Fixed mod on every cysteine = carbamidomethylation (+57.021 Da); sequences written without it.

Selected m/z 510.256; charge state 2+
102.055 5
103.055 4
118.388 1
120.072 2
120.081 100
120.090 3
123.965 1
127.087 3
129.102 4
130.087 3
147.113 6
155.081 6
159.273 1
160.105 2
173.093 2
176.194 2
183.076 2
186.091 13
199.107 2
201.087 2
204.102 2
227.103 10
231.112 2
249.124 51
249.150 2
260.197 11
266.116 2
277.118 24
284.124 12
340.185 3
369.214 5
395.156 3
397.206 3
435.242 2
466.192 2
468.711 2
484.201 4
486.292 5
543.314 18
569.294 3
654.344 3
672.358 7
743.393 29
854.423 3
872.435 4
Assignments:
102.055	immonium E
120.081	immonium F
127.087	internal-GP-CO
129.102	y1-H2O
130.087	y1-NH3
147.113	y1
155.081	internal-GP
173.093	internal-EA-CO
183.076	internal-EA-H2O
199.107	internal-PE-CO
201.087	internal-EA
227.103	internal-PE
249.124	a2
260.197	y2
266.116	internal-EGP-H2O
277.118	b2
284.124	internal-EGP
340.185	internal-PEI
397.206	internal-GPEI
486.292	y4
543.314	y5
654.344	y6-H2O
672.358	y6
743.393	y7
854.423	y8-H2O
872.435	y8
Candidates, best first:
- FEAEGPEIK, probability 99%
Modified residues: none | Calculated monoisotopic mass: 1018.4971 Da | Matched intensity: 85% | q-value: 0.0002 | Neutral mass: 1018.497 Da | Residues whose order the peaks leave open: P6-E7

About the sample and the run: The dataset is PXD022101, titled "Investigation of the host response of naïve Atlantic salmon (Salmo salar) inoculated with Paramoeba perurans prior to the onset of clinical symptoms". The sample was obtained from Salmo salar. Experimental condition: material: blood serum. Proteins were digested with trypsin. Note that the data were acquired on Q Exactive with HCD fragmentation.